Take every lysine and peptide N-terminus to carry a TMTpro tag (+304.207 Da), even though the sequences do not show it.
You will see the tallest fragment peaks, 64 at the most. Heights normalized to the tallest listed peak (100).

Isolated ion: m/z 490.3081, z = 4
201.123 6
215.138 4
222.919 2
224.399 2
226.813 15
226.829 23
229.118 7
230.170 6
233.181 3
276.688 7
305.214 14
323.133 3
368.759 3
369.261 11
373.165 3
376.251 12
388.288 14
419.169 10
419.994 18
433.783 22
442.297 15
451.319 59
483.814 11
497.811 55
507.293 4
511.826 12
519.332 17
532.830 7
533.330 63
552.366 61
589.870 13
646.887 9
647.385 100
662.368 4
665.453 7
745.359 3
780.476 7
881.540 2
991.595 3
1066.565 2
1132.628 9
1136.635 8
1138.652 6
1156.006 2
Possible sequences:
1. KEQALDITK (prob. 50%)
2. KEQALDLTK (prob. 50%)
Measured neutral mass: 1957.203 Da
Matched peaks, assuming the first: internal LD-CO 201.123 | internal IT 215.138 | internal LD 229.118 | y2^2 276.688 | cleaved tag 305.214 | b1^2 369.261 | b2^2 433.783 | y1 451.319 | b3^2 497.811 | b4^2 533.330 | y2 552.366 | b5^2 589.870 | b6^2 647.385 | y3 665.453 | y4 780.476

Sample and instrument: This one is from Bdellovibrio bacteriovorus HD100. Sample conditions: strain: HD100 and K-12 MG1655; material: cell pellet; genotype: wild type; medium: Ca/HEPES buffer. Digestion: trypsin. Spectra from Orbitrap Fusion Lumos.